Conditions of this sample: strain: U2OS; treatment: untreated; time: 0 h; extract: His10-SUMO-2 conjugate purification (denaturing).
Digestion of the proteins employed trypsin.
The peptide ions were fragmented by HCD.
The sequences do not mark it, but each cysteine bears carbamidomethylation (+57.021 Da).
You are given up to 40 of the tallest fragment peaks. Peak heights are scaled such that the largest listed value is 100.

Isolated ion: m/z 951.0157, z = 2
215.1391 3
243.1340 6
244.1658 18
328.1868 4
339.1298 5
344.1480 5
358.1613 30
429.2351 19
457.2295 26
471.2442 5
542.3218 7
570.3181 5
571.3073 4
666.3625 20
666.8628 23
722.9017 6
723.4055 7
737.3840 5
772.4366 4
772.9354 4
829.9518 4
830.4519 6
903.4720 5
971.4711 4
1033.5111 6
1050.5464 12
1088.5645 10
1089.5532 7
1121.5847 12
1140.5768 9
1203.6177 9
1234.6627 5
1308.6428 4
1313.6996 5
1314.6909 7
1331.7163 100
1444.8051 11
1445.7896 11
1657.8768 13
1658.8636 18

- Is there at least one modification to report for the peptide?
  No, none.

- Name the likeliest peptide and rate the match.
  LEDVLPLAFTRLCEPK
P(correct): 0.99

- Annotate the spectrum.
  y2 (244.1658), y7 (903.4720), y8 (1050.5464), y9 (1121.5847), y10 (1234.6627), y11 (1331.7163), y11++ (666.3625), y12 (1444.8051), y12++ (722.9017), y13++ (772.4366), y14++ (829.9518), b2 (243.1340), b3 (358.1613), b4 (457.2295), b5 (570.3181), b14 (1657.8768), y8-NH3 (1033.5111), y11-H2O (1313.6996), y11-NH3 (1314.6909), a2 (215.1391), a4 (429.2351), a5 (542.3218), int(DVL) (328.1868), int(EDV) (344.1480), y11++ 13C (666.8628), y12++ 13C (723.4055), y13++ 13C (772.9354), y14++ 13C (830.4519)

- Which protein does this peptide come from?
  Heterochromatin protein 1-binding protein 3 (HP1BP3, Q5SSJ5), residues 259 to 274.

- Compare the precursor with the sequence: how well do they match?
  We calculate m/z 951.0137, so the error is +2.1 ppm.

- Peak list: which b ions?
  b2, b3, b4, b5 and b14.